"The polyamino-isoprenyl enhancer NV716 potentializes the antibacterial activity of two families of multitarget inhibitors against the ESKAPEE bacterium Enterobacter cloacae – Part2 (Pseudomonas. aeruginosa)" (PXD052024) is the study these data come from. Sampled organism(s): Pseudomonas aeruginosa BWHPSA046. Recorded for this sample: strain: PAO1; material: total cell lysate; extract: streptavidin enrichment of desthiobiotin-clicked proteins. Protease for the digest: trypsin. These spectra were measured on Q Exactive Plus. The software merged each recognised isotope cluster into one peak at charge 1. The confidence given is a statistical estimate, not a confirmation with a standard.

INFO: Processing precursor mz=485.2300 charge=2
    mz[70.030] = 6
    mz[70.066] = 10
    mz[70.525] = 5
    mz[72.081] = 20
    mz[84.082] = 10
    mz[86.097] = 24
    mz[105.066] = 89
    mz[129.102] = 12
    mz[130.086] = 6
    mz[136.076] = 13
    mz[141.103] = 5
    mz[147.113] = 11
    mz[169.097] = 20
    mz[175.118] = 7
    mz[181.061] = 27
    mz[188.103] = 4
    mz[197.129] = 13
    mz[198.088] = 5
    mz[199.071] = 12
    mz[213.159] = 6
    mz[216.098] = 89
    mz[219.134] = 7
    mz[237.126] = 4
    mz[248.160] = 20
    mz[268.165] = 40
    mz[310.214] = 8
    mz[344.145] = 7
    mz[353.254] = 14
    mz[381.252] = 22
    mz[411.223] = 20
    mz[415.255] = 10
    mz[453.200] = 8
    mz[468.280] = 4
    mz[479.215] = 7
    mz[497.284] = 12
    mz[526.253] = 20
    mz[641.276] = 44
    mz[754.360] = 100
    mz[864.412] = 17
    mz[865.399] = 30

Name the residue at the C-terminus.
It is lysine (K).

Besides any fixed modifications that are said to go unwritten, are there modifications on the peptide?
No, none to report.

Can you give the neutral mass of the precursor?
968.445 Da, the result of (m/z minus 1.00728) times 2.

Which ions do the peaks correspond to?
y6 at 754.360, b2 at 216.098, y5 at 641.276, y7-NH3 at 865.399, Imm-L/I at 86.097, y2 at 248.160, y3 at 411.223, y4 at 526.253, y7-H2O at 864.412, Imm-Y at 136.076, y1-H2O at 129.102, b2-NH3 at 199.071, y1 at 147.113, Imm-K-NH3 at 84.082, internal IDD at 344.145, y1-NH3 at 130.086, b2-H2O at 198.088, a2 at 188.103

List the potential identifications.
SQIDDYTK - confident, 99%

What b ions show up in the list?
b2.

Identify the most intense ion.
The identity of the m/z 754.360 peak is y6: the last 6 residues (IDDYTK), charge 1+.

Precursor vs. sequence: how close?
The m/z calculates to 485.2298, so the error is +0.4 ppm.